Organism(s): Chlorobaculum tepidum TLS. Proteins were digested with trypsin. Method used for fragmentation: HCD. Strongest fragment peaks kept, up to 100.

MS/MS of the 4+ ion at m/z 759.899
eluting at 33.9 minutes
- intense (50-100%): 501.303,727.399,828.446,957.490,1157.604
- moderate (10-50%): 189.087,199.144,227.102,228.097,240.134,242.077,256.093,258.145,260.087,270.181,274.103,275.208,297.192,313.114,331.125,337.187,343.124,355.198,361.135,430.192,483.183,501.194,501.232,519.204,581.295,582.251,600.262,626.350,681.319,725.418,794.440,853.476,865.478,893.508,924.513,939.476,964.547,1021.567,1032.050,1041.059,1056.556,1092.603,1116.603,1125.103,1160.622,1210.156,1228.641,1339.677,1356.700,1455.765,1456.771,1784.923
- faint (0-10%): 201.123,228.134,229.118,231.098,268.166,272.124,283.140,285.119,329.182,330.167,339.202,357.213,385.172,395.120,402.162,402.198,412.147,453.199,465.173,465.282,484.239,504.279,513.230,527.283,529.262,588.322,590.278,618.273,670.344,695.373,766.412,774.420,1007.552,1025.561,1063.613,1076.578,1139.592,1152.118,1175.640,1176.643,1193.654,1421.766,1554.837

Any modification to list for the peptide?
None.

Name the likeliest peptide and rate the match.
STGDSAVVAPAPAKTEVVQATVETPEPEKK
Estimated probability: 99%
Next best: none

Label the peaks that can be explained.
727.40 = y6 | 501.30 = y4 | 957.49 = y8 | 828.45 = y7 | 1157.60 = y10 | 1228.64 = y11 | 189.09 = b2 | 1056.56 = y9 | 1125.10 = y21^2+ | 355.20 = y6-H2O^2+ | 1041.06 = y19^2+ | 275.21 = y2 | 297.19 = int PAK | 227.10 = int PE | 1356.70 = y12 | 626.35 = int PAKTEV | 199.14 = int VV | 361.14 = b4 | 1160.62 = y22^2+ | 258.15 = int EK | 240.13 = int APA | 228.10 = b3-H2O | 1456.77 = y13 isotope | 1455.77 = y13 | 1339.68 = y12-NH3 | 274.10 = int TGD | 1784.92 = y16 | 270.18 = int AVV | 939.48 = y8-H2O | 501.19 = b6-H2O | 331.13 = int GDSA | 337.19 = int APAP | 1210.16 = y23^2+ | 242.08 = int GDS-H2O | 260.09 = int GDS | 343.12 = b4-H2O | 581.30 = int PEPEK | 519.20 = b6 | 256.09 = int TGD-H2O | 600.26 = b7-H2O | 1076.58 = y20^2+ | 618.27 = b7 | 201.12 = int TV | 330.17 = int TEV | 453.20 = int PEPE | 465.28 = int PAPAK | 228.13 = int VQ | 484.24 = int EPEK | 268.17 = int VAP | 229.12 = int EV | 1554.84 = y14 | 1139.59 = y10-H2O | 527.28 = int PAKTE | 357.21 = int SAVV | 339.20 = int VAPA | 231.10 = int TE | 590.28 = a7 | 1152.12 = y22-NH3^2+ | 670.34 = y12-NH3^2+

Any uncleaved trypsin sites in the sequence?
The peptide has 2, after K14 and K29.

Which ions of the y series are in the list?
y2, y4, y6, y7, y8, y9, y10, y11, y12, y13, y14, y16, y19, y20, y21, y22 and y23.

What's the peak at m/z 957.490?
The peak at m/z 957.490 belongs to y8, i.e. the last 8 residues (ETPEPEKK), charge 1+.